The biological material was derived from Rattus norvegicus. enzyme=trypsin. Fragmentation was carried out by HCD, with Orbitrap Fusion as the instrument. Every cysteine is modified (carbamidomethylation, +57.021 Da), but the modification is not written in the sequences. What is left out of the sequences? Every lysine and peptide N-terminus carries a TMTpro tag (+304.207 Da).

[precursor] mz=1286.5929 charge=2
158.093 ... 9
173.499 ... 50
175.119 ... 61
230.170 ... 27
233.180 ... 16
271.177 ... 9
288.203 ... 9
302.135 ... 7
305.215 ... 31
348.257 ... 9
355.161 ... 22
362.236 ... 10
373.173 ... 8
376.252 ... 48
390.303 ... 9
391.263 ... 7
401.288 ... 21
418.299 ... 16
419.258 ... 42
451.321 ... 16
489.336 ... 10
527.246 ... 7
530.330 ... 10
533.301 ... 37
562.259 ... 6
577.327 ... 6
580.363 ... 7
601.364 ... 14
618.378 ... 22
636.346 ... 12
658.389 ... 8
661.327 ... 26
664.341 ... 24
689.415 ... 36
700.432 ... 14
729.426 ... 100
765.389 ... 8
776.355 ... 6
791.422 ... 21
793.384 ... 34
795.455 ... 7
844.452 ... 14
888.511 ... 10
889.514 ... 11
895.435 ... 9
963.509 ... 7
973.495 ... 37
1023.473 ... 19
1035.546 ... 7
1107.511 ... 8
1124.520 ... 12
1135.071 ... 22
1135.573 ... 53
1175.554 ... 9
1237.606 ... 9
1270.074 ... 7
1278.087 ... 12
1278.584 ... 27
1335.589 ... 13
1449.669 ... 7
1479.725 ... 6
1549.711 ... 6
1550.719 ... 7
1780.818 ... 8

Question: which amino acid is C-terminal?
Arginine, symbol R.

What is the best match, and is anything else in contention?
NNMETETLCSDEDAQELLR, 0.99

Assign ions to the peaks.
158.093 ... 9 y1-NH3
173.499 ... 50 unassigned
175.119 ... 61 y1
230.170 ... 27 unassigned
233.180 ... 16 unassigned
271.177 ... 9 y2-NH3
288.203 ... 9 y2
302.135 ... 7 unassigned
305.215 ... 31 cleaved tag
348.257 ... 9 unassigned
355.161 ... 22 unassigned
362.236 ... 10 unassigned
373.173 ... 8 unassigned
376.252 ... 48 unassigned
390.303 ... 9 unassigned
391.263 ... 7 a1
401.288 ... 21 y3
418.299 ... 16 unassigned
419.258 ... 42 b1
451.321 ... 16 unassigned
489.336 ... 10 unassigned
527.246 ... 7 unassigned
530.330 ... 10 y4
533.301 ... 37 b2
562.259 ... 6 unassigned
577.327 ... 6 unassigned
580.363 ... 7 unassigned
601.364 ... 14 unassigned
618.378 ... 22 unassigned
636.346 ... 12 a3
658.389 ... 8 y5
661.327 ... 26 unassigned
664.341 ... 24 b3
689.415 ... 36 unassigned
700.432 ... 14 unassigned
729.426 ... 100 y6
765.389 ... 8 a4
776.355 ... 6 b4-NH3
791.422 ... 21 unassigned
793.384 ... 34 b4
795.455 ... 7 unassigned
844.452 ... 14 y7
888.511 ... 10 unassigned
889.514 ... 11 unassigned
895.435 ... 9 unassigned
963.509 ... 7 unassigned
973.495 ... 37 y8
1023.473 ... 19 b6
1035.546 ... 7 unassigned
1107.511 ... 8 unassigned
1124.520 ... 12 b7
1135.071 ... 22 unassigned
1135.573 ... 53 unassigned
1175.554 ... 9 y10
1237.606 ... 9 b8
1270.074 ... 7 unassigned
1278.087 ... 12 p-NH3 2+
1278.584 ... 27 p-NH3 2+ iso1
1335.589 ... 13 y11
1449.669 ... 7 unassigned
1479.725 ... 6 unassigned
1549.711 ... 6 y13
1550.719 ... 7 y13 iso1
1780.818 ... 8 unassigned

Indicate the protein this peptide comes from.
Rap guanine nucleotide exchange factor 2 (Rapgef2, F1M386), residues 689 to 707.

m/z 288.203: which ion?
The identity of the m/z 288.203 peak is y2: the last 2 residues (LR), charge 1+.

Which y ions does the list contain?
y1, y2, y3, y4, y5, y6, y7, y8, y10, y11 and y13.